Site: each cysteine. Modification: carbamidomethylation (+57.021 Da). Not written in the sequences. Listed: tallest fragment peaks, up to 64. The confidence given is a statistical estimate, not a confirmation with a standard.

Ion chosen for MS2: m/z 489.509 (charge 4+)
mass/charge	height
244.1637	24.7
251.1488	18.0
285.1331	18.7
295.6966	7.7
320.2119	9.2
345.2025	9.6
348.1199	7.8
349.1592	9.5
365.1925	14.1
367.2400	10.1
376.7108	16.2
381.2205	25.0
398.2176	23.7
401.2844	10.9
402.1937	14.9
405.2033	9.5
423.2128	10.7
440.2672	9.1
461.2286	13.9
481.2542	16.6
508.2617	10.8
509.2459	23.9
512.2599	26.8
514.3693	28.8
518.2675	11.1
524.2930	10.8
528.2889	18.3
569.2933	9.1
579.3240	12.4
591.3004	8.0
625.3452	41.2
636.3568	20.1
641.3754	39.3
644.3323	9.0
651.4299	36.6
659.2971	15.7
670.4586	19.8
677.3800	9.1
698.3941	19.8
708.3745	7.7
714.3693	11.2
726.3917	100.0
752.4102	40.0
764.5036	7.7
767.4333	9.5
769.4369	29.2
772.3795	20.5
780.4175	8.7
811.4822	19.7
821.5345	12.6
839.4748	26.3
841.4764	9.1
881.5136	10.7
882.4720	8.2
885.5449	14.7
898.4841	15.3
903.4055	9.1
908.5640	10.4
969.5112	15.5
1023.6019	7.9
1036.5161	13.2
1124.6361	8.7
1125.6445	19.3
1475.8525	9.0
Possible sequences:
1. TILHGGFLM(ox)AEQLFHPK (prob. 99%)
Chemical formula: C91H139N23O23S
Calculated monoisotopic mass: 1954.0135 Da
Share of listed intensity explained: 43%
Cleavages seen: 10 of 16
Protein match: Gem (Nuclear organelle) associated protein 4 (Gemin4, Q6P6L6)
Protein's organism: Mus musculus
Measured neutral mass: 1954.007 Da
Cleavage: one end was not made by the enzyme
Residues the ladder does not order: T1-G6, P16-K17
Matched peaks: {"y2": 244.1637, "y3": 381.2205, "y4": 528.2889, "y5": 641.3754, "y6": 769.4369, "y7": 898.4841, "y8": 969.5112, "b6": 579.3240, "b7": 726.3917, "b8": 839.4748, "b13^2+": 714.3693, "y6-NH3": 752.4102, "y6-NH3^2+": 376.7108, "b7-H2O": 708.3745, "a7": 698.3941, "a8": 811.4822, "int(M(ox)AE)": 348.1199, "int(LHGG)": 365.1925, "int(LFH)": 398.2176}

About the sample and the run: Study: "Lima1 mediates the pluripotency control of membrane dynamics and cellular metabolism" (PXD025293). The sample comes from Mus musculus. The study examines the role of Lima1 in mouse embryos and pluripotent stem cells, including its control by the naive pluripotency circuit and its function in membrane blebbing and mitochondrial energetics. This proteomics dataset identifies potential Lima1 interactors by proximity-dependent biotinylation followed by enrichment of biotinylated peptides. Sample details: treatment: proximity-dependent biotinylation of Lima1 interactors; extract: anti-biotin antibody enrichment of biotinylated peptides. The proteins were cleaved with trypsin. The peptides were measured on timsTOF Pro. Fragment peaks have been charge-reduced to 1+ wherever their charge could be determined.